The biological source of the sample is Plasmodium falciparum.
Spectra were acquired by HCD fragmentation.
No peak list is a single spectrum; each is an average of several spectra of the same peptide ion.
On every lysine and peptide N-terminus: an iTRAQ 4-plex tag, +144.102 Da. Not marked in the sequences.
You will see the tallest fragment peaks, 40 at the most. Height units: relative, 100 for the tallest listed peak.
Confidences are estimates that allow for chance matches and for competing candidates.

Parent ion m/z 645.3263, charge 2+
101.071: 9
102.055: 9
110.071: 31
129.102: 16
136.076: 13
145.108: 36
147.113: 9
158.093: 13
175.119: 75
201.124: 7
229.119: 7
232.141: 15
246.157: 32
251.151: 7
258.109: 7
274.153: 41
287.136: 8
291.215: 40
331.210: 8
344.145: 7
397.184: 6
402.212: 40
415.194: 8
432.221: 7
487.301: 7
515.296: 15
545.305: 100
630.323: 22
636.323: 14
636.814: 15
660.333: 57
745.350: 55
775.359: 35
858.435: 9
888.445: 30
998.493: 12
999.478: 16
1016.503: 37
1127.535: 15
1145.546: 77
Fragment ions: y(1) +R (175.119), y(3) +QE (432.221), y(4) +I (545.305), y(5) +D (660.333), y(6) +D (775.359), y(7) +I (888.445), y(8) +Q (1016.503), b(1) +E (274.153), b(2) +Q (402.212), b(3) +I (515.296), b(4) +D (630.323), b(5) +D (745.350), b(6) +I (858.435), y(1)-NH3 (158.093), y(2)-NH3 (287.136), y(3)-NH3 (415.194), y(8)-H2O (998.493), y(8)-NH3 (999.478), a(1) (246.157), a(3) (487.301), p-H2O^2 (636.323), p-NH3^2 (636.814), int. ID-CO (201.124), int. ID (229.119), int. QE (258.109), int. IDD (344.145), Imm-Q (101.071), Imm-E (102.055), tag ion (145.108)
Candidate peptides:
#1 EQIDDIQER: confident, 99%
Elemental formula: C50[13C]3H88N15[15N]O21
Intensity explained: 75%
Bond coverage: 7 of 8
From protein: Uncharacterized protein PF3D7_1120000 (PF11_0207, Q8IIG7)
Location: 480-488
Organism: Plasmodium falciparum
Residues whose order the peaks leave open: Q7-E8